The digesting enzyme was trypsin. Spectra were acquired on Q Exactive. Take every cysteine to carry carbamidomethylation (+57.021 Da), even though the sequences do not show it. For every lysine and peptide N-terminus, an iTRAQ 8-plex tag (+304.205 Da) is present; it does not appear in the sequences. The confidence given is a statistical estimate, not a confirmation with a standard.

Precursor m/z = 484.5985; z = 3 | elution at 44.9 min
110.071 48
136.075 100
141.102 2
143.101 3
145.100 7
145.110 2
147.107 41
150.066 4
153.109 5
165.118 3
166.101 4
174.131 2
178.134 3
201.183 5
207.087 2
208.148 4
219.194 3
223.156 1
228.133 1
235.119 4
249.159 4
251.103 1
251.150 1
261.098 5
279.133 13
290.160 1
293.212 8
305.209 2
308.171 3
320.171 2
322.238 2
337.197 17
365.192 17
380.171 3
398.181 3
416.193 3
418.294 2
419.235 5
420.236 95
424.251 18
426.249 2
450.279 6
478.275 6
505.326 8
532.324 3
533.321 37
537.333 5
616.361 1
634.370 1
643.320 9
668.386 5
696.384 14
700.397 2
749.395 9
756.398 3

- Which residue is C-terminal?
  Tyrosine, i.e. Y.

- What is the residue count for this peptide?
  The peptide has 10 residues.

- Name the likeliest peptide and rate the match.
  DIYLGGLHPY
Estimated probability: 0.98

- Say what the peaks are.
  H immonium = 110.071 | Y immonium = 136.075 | int. LH-CO = 223.156 | int. LGG = 228.133 | int. HP = 235.119 | int. LH = 251.150 | y2+ = 279.133 | tag ion = 305.209 | int. GLH = 308.171 | int. GGLH = 365.192 | y3-H2O+ = 398.181 | y3+ = 416.193 | b1+ = 420.236 | a2+ = 505.326 | b2+ = 533.321 | y6+ = 643.320 | a3+ = 668.386 | b3+ = 696.384 | y7+ = 756.398

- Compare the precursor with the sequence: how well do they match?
  Calculated m/z 484.5994 implies an error of -1.8 ppm.

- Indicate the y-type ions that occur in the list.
  y2, y3, y6 and y7.

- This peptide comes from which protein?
  Serotransferrin (B3VQI2), residues 76 to 85; it is shared, with other genes numbering 1.